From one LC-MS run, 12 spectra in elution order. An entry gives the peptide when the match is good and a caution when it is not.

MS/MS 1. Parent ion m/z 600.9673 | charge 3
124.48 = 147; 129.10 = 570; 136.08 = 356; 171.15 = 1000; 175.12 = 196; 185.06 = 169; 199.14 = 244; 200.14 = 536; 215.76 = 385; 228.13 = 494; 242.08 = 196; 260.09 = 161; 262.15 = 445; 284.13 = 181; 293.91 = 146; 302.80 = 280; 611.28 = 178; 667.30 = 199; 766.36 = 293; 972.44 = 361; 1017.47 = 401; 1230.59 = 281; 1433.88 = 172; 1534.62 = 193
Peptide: VVDSGINVNHVEFESR
Estimated confidence: 90%
Protein: Alkaline protease 1 (alp1, P28296) | Observed mass: 1799.880 Da
Annotation: y1 +R 175.12 | y2 +S 262.15 | y5 +EFE 667.30 | y6 +V 766.36 | y8 +NH 1017.47 | y10 +NV 1230.59 | b2 +VV 199.14 | a2 171.15 | int. IN-CO 200.14 | int. IN 228.13 | int. DSG-H2O 242.08 | int. DSG 260.09

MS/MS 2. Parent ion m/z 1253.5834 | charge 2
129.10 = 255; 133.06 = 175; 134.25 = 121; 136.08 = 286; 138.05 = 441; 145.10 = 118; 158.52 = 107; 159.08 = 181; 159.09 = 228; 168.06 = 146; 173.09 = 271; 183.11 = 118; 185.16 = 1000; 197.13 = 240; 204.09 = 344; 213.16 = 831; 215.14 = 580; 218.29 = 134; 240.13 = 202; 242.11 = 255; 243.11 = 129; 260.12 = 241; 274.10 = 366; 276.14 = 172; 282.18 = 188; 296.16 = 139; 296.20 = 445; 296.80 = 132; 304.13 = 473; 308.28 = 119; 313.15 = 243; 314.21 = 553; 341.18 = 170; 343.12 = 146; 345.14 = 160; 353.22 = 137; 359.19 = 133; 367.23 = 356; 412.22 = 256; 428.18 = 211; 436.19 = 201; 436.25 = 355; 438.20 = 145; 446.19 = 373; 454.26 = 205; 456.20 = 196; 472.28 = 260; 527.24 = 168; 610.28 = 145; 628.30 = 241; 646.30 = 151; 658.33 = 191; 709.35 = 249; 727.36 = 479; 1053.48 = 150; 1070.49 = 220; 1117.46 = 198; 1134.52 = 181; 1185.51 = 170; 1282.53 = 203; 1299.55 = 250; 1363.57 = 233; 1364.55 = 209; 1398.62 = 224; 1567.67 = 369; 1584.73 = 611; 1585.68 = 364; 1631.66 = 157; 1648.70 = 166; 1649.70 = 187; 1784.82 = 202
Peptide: VITASADSIWVNDRDANNQM[+15.9949]GVN
Estimated confidence: 90%
Protein: Glycosyl hydrolase, putative (AFUA_2G00680, Q4WIT8) | Observed mass: 2505.152 Da
Annotation: y1 +N 133.06 | y4 +M[+15.9949]GV 436.19 | y12 1363.57 | y14 +WV 1648.70 | b2 +VI 213.16 | b3 +T 314.21 | b5 +AS 472.28 | b7 +AD 658.33 | y10-CH4SO 1070.49 | y10-NH3 1117.46 | y13-CH4SO 1398.62 | y14-NH3 1631.66 | y16-CH4SO 1784.82 | b3-H2O 296.20 | b4-H2O 367.23 | b5-H2O 454.26 | b8-H2O 727.36 | a2 185.16 | int. TAS-H2O 242.11 | int. TAS 260.12 | int. SAD 274.10 | int. M[+15.9949]GV 304.13 | int. ASAD 345.14 | immonium W 159.09 | y14 isotope 1649.70

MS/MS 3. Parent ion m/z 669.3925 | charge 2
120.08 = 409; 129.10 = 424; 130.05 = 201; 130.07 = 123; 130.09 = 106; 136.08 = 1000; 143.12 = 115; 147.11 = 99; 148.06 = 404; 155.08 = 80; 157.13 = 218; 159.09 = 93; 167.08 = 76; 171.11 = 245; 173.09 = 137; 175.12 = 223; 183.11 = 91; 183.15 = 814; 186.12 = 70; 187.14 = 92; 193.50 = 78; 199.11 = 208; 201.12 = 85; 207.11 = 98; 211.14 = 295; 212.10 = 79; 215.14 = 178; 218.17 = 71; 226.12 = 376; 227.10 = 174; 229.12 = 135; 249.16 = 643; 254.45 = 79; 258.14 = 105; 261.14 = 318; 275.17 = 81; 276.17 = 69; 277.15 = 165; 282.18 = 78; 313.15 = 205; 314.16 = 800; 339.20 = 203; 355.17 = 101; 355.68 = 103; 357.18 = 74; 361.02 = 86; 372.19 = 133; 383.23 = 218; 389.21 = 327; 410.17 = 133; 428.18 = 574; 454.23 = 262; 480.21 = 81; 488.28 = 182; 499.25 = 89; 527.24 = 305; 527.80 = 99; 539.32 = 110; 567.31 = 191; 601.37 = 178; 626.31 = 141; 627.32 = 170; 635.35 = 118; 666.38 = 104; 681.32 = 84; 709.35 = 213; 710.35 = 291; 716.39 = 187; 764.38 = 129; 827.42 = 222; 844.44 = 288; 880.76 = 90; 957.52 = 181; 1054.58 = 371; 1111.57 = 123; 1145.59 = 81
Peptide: IGIPIQDLVNQK
Estimated confidence: 99%
Protein: Hydrophobin (AFUB_057130, B0Y4B1) | Observed mass: 1336.770 Da
Annotation: y1 +K 147.11 | y2 +Q 275.17 | y3 +N 389.21 | y4 +V 488.28 | y5 +L 601.37 | y6 +D 716.39 | y7 +Q 844.44 | y8 +I 957.52 | y9 +P 1054.58 | y9 2+ 527.80 | b2 +IG 171.11 | y1-H2O 129.10 | y1-NH3 130.09 | y2-NH3 258.14 | y3-NH3 372.19 | y7-NH3 827.42 | a2 143.12

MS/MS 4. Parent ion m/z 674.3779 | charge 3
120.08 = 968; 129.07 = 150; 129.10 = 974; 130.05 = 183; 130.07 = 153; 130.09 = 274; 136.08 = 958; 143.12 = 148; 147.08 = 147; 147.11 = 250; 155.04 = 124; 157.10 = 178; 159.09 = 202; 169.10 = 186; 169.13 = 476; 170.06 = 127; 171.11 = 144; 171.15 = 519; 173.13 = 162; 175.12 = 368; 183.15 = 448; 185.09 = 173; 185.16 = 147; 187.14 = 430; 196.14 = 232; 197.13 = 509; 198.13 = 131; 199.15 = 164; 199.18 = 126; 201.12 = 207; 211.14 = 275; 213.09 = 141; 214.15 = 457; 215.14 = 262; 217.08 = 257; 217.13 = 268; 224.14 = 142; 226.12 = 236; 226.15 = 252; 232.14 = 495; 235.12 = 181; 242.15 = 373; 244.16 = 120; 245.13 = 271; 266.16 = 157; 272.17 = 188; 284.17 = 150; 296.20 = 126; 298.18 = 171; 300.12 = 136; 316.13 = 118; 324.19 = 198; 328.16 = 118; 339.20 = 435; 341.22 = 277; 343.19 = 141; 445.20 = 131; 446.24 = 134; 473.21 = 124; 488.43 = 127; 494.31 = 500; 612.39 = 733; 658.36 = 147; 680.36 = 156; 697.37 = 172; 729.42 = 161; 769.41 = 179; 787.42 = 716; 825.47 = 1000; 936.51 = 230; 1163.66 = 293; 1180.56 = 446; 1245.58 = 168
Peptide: QLVVSETTPIQPPHPLHK
Estimated confidence: 90%
Protein: Laccase abr2 (abr2, E9RBR0) | Observed mass: 2020.112 Da
Annotation: y1 +K 147.11 | y2 +H 284.17 | y4 +PL 494.31 | y7 +PPH 825.47 | y10 +PIQ 1163.66 | b2 +QL 242.15 | b3 +V 341.22 | y1-H2O 129.10 | y1-NH3 130.09 | y2-H2O 266.16 | y8-NH3 936.51 | b2-H2O 224.14 | b3-NH3 324.19 | a2 214.15 | int. PIQ 339.20

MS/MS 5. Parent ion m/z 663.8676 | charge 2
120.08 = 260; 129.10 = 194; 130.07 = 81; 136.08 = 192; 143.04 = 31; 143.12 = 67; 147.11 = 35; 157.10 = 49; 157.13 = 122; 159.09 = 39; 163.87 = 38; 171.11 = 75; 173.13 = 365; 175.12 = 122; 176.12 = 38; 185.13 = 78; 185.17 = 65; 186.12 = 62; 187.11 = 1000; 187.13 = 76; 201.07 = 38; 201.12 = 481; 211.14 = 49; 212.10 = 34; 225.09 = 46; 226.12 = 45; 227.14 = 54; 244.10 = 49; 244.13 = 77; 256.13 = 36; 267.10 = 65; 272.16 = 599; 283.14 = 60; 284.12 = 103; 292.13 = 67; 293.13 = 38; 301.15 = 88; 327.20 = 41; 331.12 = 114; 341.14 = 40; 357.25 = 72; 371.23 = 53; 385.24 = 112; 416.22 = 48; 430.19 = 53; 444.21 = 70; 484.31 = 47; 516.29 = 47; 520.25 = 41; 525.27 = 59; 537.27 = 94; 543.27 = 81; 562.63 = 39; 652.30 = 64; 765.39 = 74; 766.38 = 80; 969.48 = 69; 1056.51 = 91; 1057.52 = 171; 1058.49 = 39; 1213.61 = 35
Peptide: SLAIVGSDAIVNPA
Estimated confidence: 70%
Observed mass: 1325.721 Da
Annotation: y2 +PA 187.11 | y3 +N 301.15 | b2 +SL 201.12 | b3 +A 272.16 | b4 +I 385.24 | b5 +V 484.31 | y3-H2O 283.14 | y3-NH3 284.12 | a2 173.13 | a4 357.25 | int. VG-CO 129.10 | int. VG 157.10 | int. LA-CO 157.13 | int. LA 185.13 | int. NP 212.10 | int. VGS-H2O 226.12 | int. VGS 244.13 | int. IVN 327.20 | int. GSDA 331.12

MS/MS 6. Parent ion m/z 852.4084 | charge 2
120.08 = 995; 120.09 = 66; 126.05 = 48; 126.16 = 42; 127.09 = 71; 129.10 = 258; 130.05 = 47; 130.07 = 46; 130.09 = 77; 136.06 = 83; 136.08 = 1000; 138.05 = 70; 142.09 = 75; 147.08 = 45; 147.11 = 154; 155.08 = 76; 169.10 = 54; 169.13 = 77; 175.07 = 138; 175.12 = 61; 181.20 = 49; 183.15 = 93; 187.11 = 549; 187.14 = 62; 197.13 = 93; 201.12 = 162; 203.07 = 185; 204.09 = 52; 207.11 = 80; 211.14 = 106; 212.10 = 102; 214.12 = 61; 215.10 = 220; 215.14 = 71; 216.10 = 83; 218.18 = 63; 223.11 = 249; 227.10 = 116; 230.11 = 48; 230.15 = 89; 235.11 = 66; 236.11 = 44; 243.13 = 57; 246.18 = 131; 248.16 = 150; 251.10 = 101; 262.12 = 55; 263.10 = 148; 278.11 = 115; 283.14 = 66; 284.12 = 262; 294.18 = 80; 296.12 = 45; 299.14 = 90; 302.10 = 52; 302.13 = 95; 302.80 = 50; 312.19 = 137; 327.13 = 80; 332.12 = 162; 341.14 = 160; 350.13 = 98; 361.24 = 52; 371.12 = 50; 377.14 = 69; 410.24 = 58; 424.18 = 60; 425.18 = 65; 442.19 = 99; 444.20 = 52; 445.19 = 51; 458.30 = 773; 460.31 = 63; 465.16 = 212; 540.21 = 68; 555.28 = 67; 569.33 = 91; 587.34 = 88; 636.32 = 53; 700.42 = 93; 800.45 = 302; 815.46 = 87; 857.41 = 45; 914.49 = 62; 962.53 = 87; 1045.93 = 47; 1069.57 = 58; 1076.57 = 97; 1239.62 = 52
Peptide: DVSYYNFDIEPLTK
Estimated confidence: 99%
Observed mass: 1702.802 Da
Annotation: y1 +K 147.11 | y2 +T 248.16 | y3 +L 361.24 | y4 +P 458.30 | y5 +E 587.34 | y6 +I 700.42 | y7 +D 815.46 | y8 +F 962.53 | y9 +N 1076.57 | y10 +Y 1239.62 | b2 +DV 215.10 | b3 +S 302.13 | y1-H2O 129.10 | y1-NH3 130.09 | y2-H2O 230.15 | y5-H2O 569.33 | b3-H2O 284.12 | a2 187.11 | int. PL-CO 183.15 | int. LT-CO 187.14 | int. LT-H2O 197.13 | int. PL 211.14 | int. LT 215.14 | int. SY-CO 223.11 | int. EP 227.10 | int. FD-CO 235.11 | int. IE 243.13 | int. SY 251.10 | int. NF 262.12 | int. FD 263.10 | int. YN 278.11 | int. PLT-H2O 294.18 | int. YY-CO 299.14 | int. PLT 312.19 | int. YY 327.13 | int. NFD 377.14 | int. YNF 425.18 | int. YNFD 540.21 | immonium F 120.08 | immonium Y 136.08

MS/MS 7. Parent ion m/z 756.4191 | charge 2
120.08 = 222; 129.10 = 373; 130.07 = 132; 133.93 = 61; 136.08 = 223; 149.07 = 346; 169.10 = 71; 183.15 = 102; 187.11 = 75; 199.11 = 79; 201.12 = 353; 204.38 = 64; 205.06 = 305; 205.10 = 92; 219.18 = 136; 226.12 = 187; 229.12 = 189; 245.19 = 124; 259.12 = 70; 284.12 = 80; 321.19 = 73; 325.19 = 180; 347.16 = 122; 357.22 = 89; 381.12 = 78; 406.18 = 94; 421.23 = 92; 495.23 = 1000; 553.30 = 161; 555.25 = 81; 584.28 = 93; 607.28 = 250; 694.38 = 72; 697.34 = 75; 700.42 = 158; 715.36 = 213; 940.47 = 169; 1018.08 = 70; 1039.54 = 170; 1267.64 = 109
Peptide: LKDVSGDPAGVLDLL
Estimated confidence: 90%
Protein: Transglycosylase SLT domain-containing protein (AFUA_6G04690, Q4WDG7) | Observed mass: 1510.824 Da
Annotation: y2 +LL 245.19 | y7 700.42 | b3 +LKD 357.22 | b7 715.36 | b10 +PAG 940.47 | b11 +V 1039.54 | b13 +LD 1267.64 | b7-H2O 697.34

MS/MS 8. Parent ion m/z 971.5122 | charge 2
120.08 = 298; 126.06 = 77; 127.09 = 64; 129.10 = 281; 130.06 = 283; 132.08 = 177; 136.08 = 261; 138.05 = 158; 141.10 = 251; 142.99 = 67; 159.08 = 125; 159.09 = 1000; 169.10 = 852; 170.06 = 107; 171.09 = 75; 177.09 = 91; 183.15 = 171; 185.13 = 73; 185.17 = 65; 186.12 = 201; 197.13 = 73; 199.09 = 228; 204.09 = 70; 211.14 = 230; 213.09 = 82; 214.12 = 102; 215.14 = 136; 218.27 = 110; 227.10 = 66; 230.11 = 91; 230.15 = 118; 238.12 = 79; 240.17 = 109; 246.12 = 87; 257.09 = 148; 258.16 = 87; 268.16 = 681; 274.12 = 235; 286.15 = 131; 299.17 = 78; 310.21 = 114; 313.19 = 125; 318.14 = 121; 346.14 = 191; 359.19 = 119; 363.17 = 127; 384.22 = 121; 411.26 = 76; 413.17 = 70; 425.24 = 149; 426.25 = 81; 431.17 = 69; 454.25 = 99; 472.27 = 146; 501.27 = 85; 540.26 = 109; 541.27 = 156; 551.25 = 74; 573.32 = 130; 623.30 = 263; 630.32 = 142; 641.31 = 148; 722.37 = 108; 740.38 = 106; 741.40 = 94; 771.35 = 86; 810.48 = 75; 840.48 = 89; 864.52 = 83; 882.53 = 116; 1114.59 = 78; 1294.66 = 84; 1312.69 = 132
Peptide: TKEITPLVDDTVPAVWSA
Estimated confidence: 90%
Protein: Probable dipeptidyl peptidase 4 (dpp4, Q4WPH9) | Observed mass: 1941.010 Da
Annotation: y2 +SA 177.09 | y3 +W 363.17 | y6 +PAV 630.32 | b2 +TK 230.15 | b3 +E 359.19 | b4 +I 472.27 | b5 +T 573.32 | b8 +PLV 882.53 | b12 1312.69 | y2-H2O 159.08 | b8-H2O 864.52 | int. VPA 268.16 | int. PLV 310.21 | int. TPLV 411.26 | int. PLVD 425.24 | int. VDDT 431.17 | int. PAVW 454.25 | int. PLVDD 540.26 | int. PAVWS 541.27 | int. PLVDDT 641.31 | immonium W 159.09

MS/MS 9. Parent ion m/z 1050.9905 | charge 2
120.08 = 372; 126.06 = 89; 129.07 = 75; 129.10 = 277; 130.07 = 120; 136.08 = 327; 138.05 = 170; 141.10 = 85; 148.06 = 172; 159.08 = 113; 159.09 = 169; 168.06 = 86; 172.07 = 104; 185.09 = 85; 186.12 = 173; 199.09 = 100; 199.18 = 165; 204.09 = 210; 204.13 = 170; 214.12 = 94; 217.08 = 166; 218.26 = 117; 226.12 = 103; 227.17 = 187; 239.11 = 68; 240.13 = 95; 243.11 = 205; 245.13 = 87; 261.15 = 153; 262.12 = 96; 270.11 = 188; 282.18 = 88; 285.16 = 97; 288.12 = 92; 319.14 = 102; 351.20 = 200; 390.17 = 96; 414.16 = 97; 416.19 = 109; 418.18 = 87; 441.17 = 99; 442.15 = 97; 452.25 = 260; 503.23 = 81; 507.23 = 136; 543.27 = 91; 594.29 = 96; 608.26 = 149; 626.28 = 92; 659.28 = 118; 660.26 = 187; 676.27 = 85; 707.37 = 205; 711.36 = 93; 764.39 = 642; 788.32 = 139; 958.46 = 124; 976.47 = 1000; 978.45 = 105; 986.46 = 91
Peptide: TDAGNFAMFGIPDGPSATFGK
Estimated confidence: 90%
Protein: Cell wall protein, putative (AFUB_055710, B0Y3X0) | Observed mass: 2099.966 Da
Annotation: y2 +GK 204.13 | y3 +F 351.20 | y4 +T 452.25 | y7 +PSA 707.37 | y8 +G 764.39 | y10 +PD 976.47 | b2 +TD 217.08 | b3 +A 288.12 | y1-H2O 129.10 | y2-H2O 186.12 | y10-H2O 958.46 | b3-H2O 270.11 | b5-H2O 441.17 | b5-NH3 442.15 | b7-H2O 659.28 | b7-NH3 660.26 | int. AG 129.07 | int. SA 159.08 | int. GN 172.07 | int. PS 185.09 | int. AGN 243.11 | int. NF 262.12 | int. GNF 319.14 | immonium F 120.08

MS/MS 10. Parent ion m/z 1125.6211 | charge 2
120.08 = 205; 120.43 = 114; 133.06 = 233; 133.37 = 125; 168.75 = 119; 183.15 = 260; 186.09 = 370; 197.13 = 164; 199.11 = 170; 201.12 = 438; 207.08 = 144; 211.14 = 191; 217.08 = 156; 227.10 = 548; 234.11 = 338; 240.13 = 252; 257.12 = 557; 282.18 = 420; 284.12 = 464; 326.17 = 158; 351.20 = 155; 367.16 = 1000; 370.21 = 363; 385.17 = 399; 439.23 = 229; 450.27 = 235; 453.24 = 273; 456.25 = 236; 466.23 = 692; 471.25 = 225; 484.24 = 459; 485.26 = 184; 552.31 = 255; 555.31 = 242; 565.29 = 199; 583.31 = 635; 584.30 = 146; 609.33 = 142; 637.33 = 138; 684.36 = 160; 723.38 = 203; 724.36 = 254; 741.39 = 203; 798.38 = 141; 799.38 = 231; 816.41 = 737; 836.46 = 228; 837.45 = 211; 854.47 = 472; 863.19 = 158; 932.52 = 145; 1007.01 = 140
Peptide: NAALTVGNILPLASVPEGTVVTN
Estimated confidence: 90%
Observed mass: 2249.228 Da
Annotation: y1 +N 133.06 | y2 +T 234.11 | y8 816.41 | b2 +NA 186.09 | b3 +A 257.12 | b4 +L 370.21 | b5 +T 471.25 | b8 +VGN 741.39 | b9 +I 854.47 | y2-NH3 217.08 | y8-NH3 799.38 | b5-H2O 453.24 | b6-H2O 552.31 | b8-H2O 723.38 | b8-NH3 724.36 | b9-H2O 836.46 | b9-NH3 837.45 | int. PLA 282.18 | int. PEG 284.12 | int. VPE 326.17 | int. PEGT 385.17 | int. PEGTV 484.24 | int. PEGTVV 583.31

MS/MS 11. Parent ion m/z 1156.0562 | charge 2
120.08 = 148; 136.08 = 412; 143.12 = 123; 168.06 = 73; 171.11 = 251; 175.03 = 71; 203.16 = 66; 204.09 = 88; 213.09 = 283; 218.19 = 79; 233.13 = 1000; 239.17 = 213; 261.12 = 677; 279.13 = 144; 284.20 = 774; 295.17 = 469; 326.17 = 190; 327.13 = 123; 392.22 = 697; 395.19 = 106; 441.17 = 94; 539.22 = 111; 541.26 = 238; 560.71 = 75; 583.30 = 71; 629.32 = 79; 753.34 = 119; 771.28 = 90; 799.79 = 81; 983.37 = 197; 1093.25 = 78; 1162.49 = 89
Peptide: GLLIPDLSQPDPNDNSNEPYL
Estimated confidence: 70%
Observed mass: 2310.098 Da
Annotation: y2 +YL 295.17 | y3 +P 392.22 | b2 +GL 171.11 | b3 +L 284.20 | a2 143.12 | int. IPD 326.17 | int. DPN 327.13 | int. PDLSQ 541.26 | immonium Y 136.08

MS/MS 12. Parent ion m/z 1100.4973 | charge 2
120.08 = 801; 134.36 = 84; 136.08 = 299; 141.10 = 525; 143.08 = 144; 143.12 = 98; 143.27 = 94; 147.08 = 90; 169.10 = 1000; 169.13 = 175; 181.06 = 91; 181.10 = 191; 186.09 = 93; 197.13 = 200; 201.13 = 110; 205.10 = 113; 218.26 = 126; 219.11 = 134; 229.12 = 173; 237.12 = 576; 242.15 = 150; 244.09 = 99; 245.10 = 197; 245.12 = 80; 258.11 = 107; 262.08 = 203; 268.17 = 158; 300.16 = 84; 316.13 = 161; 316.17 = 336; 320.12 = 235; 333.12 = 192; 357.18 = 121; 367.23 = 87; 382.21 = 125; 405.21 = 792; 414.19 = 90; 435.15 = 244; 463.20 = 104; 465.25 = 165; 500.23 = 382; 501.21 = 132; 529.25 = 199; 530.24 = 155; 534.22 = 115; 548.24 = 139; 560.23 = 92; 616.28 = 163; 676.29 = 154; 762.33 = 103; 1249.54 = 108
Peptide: AAVDGFDLDFESPVANM[+15.9949]PAFA
Estimated confidence: 85%
Protein: chitinase (AFUA_7G05140, Q4WGI4) | Observed mass: 2198.980 Da
Annotation: y2 +FA 237.12 | y4 +PA 405.21 | b2 +AA 143.08 | b3 +V 242.15 | b4 +D 357.18 | b5 +G 414.19 | b7 +FD 676.29 | y2-H2O 219.11 | b12-H2O 1249.54 | int. PVA 268.17 | int. M[+15.9949]PA 316.13 | int. PAF 316.17 | int. DGF 320.12 | int. ANM[+15.9949] 333.12 | int. PVAN 382.21 | int. DGFD 435.15 | int. M[+15.9949]PAF 463.20 | int. PVANM[+15.9949] 529.25 | immonium F 120.08

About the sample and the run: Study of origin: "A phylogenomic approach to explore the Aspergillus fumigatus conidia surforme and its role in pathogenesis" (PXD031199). Sample conditions: material: conidial surface peptides (trypsin shaving); medium: potato dextrose agar. Proteins were proteolysed with trypsin. Recorded on Q Exactive HF.